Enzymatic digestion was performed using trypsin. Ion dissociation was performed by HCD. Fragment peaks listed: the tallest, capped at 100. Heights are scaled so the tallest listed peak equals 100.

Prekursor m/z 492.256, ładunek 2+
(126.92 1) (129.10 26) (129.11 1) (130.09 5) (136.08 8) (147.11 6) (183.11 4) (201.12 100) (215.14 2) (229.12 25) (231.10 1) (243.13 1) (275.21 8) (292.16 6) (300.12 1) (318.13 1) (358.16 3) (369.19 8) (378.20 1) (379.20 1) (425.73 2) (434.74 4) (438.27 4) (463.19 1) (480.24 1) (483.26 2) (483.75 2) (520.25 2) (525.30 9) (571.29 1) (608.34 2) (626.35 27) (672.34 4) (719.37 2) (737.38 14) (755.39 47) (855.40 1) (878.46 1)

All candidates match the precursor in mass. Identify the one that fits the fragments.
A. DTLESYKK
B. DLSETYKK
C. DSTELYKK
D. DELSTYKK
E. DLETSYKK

E, namely DLETSYKK.

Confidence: 99%
Peak identities: 129.10 (y1-H2O) | 130.09 (y1-NH3) | 136.08 (immonium Y) | 147.11 (y1) | 201.12 (a2) | 215.14 (int(LE-CO)) | 229.12 (b2) | 231.10 (int(ET)) | 243.13 (int(LE)) | 275.21 (y2) | 292.16 (int(YK)) | 300.12 (int(ETS-H2O)) | 318.13 (int(ETS)) | 358.16 (b3) | 369.19 (y6-H2O^2) | 378.20 (y6^2) | 379.20 (int(SYK)) | 425.73 (y7-H2O^2) | 434.74 (y7^2) | 438.27 (y3) | 480.24 (int(TSYK)) | 483.26 (precursor-H2O^2) | 525.30 (y4) | 608.34 (y5-H2O) | 626.35 (y5) | 737.38 (y6-H2O) | 755.39 (y6)